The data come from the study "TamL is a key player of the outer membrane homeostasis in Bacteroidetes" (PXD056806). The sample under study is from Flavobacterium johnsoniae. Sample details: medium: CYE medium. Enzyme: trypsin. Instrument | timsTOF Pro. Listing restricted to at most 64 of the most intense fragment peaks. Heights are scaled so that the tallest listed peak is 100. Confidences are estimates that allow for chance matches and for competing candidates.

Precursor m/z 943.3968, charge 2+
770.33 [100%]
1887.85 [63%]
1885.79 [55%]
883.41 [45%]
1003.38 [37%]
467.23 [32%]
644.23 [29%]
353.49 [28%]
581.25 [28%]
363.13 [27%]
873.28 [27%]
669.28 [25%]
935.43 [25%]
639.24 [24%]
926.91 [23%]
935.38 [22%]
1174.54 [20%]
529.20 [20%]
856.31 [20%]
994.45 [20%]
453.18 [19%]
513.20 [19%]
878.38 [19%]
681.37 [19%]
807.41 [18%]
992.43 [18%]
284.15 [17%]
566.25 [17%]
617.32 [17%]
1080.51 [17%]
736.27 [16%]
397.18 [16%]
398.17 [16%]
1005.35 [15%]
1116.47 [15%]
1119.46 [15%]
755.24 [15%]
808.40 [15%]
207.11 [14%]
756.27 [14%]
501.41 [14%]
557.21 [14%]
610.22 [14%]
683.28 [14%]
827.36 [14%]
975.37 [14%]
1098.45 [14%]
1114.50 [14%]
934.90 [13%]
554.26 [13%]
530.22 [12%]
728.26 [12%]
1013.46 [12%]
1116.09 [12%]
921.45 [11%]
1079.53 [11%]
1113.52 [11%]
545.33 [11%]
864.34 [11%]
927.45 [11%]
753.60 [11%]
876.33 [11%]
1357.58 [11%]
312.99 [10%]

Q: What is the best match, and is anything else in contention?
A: SFYMDETEITN[Deamidated]SEYR
Assignment confidence: 0.99

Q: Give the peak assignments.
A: y3 at 467.23, y4 at 554.26, y5 at 669.28, y6 at 770.33, y7 at 883.41, y9 at 1113.52, y11 at 1357.58, b3 at 398.17, b5 at 644.23, b8 at 1003.38, b9 at 1116.47, y8-H2O at 994.45, b7-H2O at 856.31, b9-H2O at 1098.45, a2 at 207.11, precursor at 1885.79, int(FYMD) at 557.21

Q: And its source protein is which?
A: GldK (gldK, Q5EGM5), residues 74 to 88.

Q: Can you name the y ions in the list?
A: y3, y4, y5, y6, y7, y9 and y11.